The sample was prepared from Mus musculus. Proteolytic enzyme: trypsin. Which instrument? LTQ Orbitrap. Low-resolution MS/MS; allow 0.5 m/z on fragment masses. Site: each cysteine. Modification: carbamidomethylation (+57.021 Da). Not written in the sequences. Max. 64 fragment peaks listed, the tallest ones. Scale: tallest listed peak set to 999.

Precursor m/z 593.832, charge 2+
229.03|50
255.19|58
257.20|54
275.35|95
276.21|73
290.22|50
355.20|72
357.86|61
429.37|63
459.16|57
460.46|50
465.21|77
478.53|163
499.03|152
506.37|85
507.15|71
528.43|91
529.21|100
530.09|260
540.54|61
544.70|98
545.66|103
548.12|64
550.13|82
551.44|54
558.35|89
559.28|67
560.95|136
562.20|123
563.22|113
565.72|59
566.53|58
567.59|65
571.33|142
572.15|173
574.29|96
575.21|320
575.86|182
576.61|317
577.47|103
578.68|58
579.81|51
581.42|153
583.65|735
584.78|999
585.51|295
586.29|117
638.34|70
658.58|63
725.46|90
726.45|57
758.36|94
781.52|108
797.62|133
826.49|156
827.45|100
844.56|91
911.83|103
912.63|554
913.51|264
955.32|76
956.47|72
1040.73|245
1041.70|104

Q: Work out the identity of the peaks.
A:
- y(2), 275.35
- y(4), 429.37
- y(6), 658.58
- y(7), 844.56
- y(9) 2+, 544.70
- b(4), 529.21
- b(6), 758.36
- b(8), 912.63
- b(9), 1040.73
- precursor-H2O 2+, 584.78
- b(8) isotope, 913.51
- b(9) isotope, 1041.70

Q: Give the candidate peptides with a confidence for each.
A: VNEWKTPGKK [99%]

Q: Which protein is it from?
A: Splicing factor 3B subunit 3 (Sf3b3, Q921M3), residues 533 to 542.

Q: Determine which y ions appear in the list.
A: y2, y4, y6, y7 and y9.

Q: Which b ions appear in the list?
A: b4, b6, b8 and b9.

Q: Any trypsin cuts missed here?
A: 2 found, after K5 and K9.